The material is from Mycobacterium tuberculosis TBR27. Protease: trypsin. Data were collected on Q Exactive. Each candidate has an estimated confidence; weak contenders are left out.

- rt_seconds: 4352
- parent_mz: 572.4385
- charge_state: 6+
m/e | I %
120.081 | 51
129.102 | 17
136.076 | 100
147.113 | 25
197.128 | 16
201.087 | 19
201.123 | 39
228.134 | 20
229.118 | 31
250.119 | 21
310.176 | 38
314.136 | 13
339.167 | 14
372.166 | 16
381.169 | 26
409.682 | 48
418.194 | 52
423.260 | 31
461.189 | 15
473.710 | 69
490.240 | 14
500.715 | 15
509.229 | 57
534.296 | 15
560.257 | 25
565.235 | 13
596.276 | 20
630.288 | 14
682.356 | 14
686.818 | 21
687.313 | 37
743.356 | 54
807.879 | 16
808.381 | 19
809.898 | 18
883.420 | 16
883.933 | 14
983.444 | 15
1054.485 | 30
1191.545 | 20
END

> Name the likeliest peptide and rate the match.
GHHEVGSGGQAEINYQFNSLLHAADDMQLYK
How sure: very high

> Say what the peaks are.
147.113 y1+
310.176 y2+
423.260 y3+
682.356 y5+
983.444 y8+
1054.485 y9+
1191.545 y10+
596.276 y10++
809.898 y14++
461.189 b4+
560.257 b5+
381.169 b8++
409.682 b9++
473.710 b10++
509.229 b11++
630.288 b13++
687.313 b14++
129.102 y1-H2O+
534.296 y4-NH3+
314.136 b3-H2O+
372.166 b8-H2O++
500.715 b11-NH3++
565.235 b12-NH3++
201.087 int. AE
201.123 int. SL
228.134 int. IN
229.118 int. EV
120.081 F immonium
136.076 Y immonium

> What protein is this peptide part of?
Glutamine synthetase (glnA1, P9WN39), residues 216 to 246.